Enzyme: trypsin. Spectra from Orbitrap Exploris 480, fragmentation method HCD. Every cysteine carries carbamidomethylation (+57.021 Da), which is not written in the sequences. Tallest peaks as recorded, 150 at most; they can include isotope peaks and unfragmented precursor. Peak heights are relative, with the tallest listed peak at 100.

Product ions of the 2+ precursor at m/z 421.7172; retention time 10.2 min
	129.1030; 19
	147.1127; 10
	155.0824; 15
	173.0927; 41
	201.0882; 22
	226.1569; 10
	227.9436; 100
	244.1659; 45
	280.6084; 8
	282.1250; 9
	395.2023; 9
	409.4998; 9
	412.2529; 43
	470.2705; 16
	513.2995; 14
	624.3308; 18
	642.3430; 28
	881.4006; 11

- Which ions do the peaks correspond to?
  y1	147.1127
y2	244.1659
y4	412.2529
y5	513.2995
y6	642.3430
b2	201.0882
y1-H2O	129.1030
y6-H2O	624.3308
a2	173.0927

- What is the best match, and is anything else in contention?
  AEETPAPK (confidence 99%)